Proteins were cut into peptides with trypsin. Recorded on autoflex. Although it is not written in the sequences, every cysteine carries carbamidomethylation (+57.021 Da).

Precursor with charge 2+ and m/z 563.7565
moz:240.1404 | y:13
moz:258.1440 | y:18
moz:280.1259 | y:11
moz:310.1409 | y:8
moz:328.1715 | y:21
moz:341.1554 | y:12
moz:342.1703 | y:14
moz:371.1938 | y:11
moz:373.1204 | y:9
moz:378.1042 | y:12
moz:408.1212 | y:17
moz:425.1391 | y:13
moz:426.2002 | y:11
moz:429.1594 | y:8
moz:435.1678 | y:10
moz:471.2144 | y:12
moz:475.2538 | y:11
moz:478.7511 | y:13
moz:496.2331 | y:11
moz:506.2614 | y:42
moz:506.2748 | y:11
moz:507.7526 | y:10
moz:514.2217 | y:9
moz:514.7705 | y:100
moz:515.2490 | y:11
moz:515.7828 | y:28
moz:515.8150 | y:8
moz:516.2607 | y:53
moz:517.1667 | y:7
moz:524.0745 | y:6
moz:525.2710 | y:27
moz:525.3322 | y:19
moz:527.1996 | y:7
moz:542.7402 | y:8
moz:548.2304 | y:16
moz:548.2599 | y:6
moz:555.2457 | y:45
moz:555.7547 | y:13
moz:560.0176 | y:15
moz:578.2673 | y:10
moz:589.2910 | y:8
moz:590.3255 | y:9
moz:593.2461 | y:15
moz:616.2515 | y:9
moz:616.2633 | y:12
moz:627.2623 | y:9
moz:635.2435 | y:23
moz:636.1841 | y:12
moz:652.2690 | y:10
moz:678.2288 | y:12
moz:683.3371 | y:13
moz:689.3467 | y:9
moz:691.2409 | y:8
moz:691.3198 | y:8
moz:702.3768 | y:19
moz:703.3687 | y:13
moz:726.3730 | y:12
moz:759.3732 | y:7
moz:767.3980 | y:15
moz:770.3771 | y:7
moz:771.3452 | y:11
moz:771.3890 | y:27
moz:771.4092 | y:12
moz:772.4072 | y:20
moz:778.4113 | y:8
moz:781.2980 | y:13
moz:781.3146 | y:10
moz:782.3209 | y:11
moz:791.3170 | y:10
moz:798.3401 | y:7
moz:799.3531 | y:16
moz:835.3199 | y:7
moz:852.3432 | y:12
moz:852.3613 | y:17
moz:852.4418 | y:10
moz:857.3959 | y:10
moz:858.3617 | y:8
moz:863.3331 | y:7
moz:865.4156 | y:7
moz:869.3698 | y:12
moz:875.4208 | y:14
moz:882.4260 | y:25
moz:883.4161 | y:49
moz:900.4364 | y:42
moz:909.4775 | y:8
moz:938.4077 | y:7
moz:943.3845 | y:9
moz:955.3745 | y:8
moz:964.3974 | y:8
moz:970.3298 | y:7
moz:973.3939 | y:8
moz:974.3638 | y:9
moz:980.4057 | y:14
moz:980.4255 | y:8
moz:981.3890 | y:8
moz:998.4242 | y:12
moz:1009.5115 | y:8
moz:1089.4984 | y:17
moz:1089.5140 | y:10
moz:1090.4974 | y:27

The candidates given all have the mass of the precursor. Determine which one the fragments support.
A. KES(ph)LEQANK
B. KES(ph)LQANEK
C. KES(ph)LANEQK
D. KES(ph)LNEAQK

Answer: D
How many b and y ions match? 7 for A, 7 for B, 8 for C and 11 for D.

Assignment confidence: 0.99
Annotated peaks: 258.1440 (b2); 342.1703 (b6-H3PO4++); 408.1212 (b3-NH3); 425.1391 (b3); 475.2538 (y4); 514.7705 (p-H3PO4++); 555.2457 (p-NH3++); 589.2910 (y5); 635.2435 (b5-NH3); 652.2690 (b5); 683.3371 (b6-H3PO4); 702.3768 (y6); 771.4092 (y7-H3PO4); 781.3146 (b6); 835.3199 (b7-NH3); 852.3432 (b7); 869.3698 (y7); 882.4260 (b8-H3PO4); 900.4364 (y8-H3PO4); 980.4057 (b8); 981.3890 (y8-NH3); 998.4242 (y8)